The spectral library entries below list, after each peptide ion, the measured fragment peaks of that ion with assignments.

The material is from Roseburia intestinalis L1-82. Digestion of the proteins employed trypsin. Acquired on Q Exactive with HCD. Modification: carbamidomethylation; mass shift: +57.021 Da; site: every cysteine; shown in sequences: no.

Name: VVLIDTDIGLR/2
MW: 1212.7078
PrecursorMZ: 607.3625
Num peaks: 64
84.045 47
84.081 93
86.097 999 imm(L/I)
87.056 24
87.712 28
88.040 22 imm(D)
91.058 22
92.139 29
102.055 47
110.071 49
112.087 19 imm(R-NH3)
112.842 21
120.081 154
129.102 145
130.065 21
130.086 26
133.061 17
136.076 83
143.118 86 internal-IG-CO
147.113 54
149.045 36
157.133 19
158.092 29 y1-NH3
159.091 24
167.055 75
169.133 25
171.113 45 internal-IG
171.149 979 a2
173.128 92
175.119 149 y1
185.165 54 internal-VL-CO
186.124 22
199.144 879 b2
199.180 400 internal-LI-CO
201.123 86 internal-ID-CO
204.134 32
213.160 66 internal-VL
217.082 25 internal-DT
221.084 49
225.043 188
227.175 90 internal-LI
229.118 40 internal-ID
233.164 23
239.095 195
244.166 33
267.206 56
295.103 32
299.061 92
312.228 228 b3
328.198 41 y3-NH3
342.202 43 internal-LID
345.224 65 y3
362.203 19
445.192 25 internal-IDTD
458.308 313 y4
573.335 47 y5
632.369 21
674.383 256 y6
771.400 30 y7-H2O
789.409 587 y7
902.493 409 y8
1015.577 497 y9
1114.641 22 y10
1115.642 23 y10 M+1
How sure: 99%

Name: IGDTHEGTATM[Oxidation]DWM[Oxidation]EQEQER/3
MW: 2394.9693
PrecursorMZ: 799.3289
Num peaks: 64
170.060 125
175.119 475 y1
199.180 57
239.114 54 internal-TH
240.098 73
253.097 59
263.070 171 internal-M[Oxidation]D
267.109 159 internal-HE
274.118 116 internal-DW-CO
276.166 571
286.139 50 b3
302.114 48 internal-DW
304.161 401 y2
364.117 143 internal-TM[Oxidation]D
368.156 48 internal-THE
432.220 407 y3
449.148 59 internal-M[Oxidation]DW
451.204 79
453.208 68
483.220 66 b10-H2O++
524.247 227 b5
538.260 51
540.205 47
543.254 46 y4-H2O
561.263 533 y4
623.258 145 b12++
625.294 57 a6
653.287 276 b6
670.301 51
671.309 147 y5-H2O
672.298 190 y5-NH3
684.299 70
689.319 418 y5
702.299 57
710.310 142 b7
716.289 50 b13++
717.294 51
771.998 55
777.996 56 precursor-CH4SO+++
811.358 182 b8
818.363 999 y6
874.379 52
882.393 223 b9
884.382 49
901.400 528 y7-CH4SO
947.405 52
965.397 702 y7
983.444 84 b10
1048.496 51
1087.481 208 y8-CH4SO
1093.424 57
1130.479 135 b11
1151.479 157 y8
1155.547 56
1181.503 71 b12-CH4SO
1202.506 147 y9-CH4SO
1245.505 363 b12
1266.506 222 y9
1405.348 47
1653.939 52
1879.490 47
1946.194 51
2287.883 56
2394.488 51
How sure: 99%